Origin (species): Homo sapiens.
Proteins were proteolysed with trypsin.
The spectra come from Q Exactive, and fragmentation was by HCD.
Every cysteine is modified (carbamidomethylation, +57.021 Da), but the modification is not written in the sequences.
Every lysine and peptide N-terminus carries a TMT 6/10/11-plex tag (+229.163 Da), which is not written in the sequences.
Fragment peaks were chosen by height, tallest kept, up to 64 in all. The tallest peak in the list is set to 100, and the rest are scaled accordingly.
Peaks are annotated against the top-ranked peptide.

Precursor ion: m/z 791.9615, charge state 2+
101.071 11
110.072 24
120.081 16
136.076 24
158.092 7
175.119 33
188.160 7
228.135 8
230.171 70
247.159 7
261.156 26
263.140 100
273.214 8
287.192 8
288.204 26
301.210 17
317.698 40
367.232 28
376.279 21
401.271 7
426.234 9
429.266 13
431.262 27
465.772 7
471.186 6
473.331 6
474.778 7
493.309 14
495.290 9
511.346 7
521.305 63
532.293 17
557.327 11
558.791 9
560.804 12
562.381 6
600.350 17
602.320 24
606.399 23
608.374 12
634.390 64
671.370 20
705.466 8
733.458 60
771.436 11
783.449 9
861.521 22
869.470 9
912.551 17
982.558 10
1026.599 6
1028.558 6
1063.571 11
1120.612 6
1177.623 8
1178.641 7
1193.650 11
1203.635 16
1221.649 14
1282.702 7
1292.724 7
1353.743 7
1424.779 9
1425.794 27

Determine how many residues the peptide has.
Number of residues: 12.

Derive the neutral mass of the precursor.
Applying (m/z − 1.00728) × 2 yields 1581.908 Da.

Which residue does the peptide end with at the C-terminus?
R = arginine.

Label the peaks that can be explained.
y(1) +R at 175.119; y(2) +L at 288.204; y(8) at 912.551; y(9) +N at 1026.599; b(1) +A at 301.210; b(2) +Q at 429.266; b(3) +Q at 557.327; b(4) +N at 671.370; b(6) +PT at 869.470; b(7) +L at 982.558; y(1)-NH3 at 158.092; a(1) at 273.214; a(2) at 401.271; precursor-NH3 2+ at 783.449; imm(Q) at 101.071; intact tag at 230.171

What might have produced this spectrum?
AQQNPTLLAELR
Match probability: 99%
Not ruled out: none found

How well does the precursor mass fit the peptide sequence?
Calc. m/z 791.9593, error +2.7 ppm.

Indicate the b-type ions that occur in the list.
b1, b2, b3, b4, b6 and b7.